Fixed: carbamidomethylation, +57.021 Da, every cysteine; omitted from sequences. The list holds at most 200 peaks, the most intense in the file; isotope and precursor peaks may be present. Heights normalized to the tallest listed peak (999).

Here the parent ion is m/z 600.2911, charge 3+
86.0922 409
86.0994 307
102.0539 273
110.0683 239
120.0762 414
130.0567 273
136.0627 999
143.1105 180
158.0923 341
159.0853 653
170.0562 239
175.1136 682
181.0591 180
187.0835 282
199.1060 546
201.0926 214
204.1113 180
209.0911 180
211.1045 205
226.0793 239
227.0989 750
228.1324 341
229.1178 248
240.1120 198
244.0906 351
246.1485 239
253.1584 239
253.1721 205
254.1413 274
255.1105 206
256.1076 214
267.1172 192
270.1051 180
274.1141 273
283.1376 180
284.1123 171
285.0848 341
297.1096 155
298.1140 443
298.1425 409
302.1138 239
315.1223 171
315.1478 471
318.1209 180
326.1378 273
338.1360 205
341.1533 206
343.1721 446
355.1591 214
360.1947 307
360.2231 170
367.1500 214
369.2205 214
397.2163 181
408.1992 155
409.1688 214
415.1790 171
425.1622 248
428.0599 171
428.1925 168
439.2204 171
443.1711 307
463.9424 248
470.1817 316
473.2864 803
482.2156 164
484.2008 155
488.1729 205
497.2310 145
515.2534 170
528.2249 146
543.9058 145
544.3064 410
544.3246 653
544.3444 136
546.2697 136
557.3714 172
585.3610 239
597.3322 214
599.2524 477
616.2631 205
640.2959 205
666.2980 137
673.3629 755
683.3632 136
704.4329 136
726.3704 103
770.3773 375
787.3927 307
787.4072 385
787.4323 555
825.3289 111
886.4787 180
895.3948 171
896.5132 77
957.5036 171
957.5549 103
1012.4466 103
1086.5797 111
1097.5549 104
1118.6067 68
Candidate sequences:
#1 WDWQPEAVNEALNAR | near certain
Modified residues: none; Elemental formula: C80H115N23O25; Monoisotopic mass: 1797.8434 Da; Error: +4.5 ppm; Bond coverage: 9 of 14; Protein: Polyribonucleotide nucleotidyltransferase (pnp, A6TEI3); Position in protein: 231-245; Protein's organism: Klebsiella pneumoniae; Order not fixed by the main ion series: W1-D2, W3-Q4, P5-E6, N13-R15
Peak annotations:
y3	360.1947
y4	473.2864
y5	544.3246
y6	673.3629
y7	787.4072
y8	886.4787
y9	957.5036
b2	302.1138
b4	616.2631
b8	1012.4466
y1-NH3	158.0923
y3-NH3	343.1721
y7-NH3	770.3773
b3-H2O	470.1817
b6-NH3	825.3289
a2	274.1141
int(PEA)	298.1425
int(QPE)	355.1591
int(PEAVNE)	640.2959
imm L/I	86.0994
imm E	102.0539

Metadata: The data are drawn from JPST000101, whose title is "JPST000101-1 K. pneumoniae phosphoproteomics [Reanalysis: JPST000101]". In terms of species, the sample is from Klebsiella pneumoniae. Sample details: extract: phosphopeptide enrichment. For digestion, trypsin was used. Instrument for these spectra: TripleTOF 5600.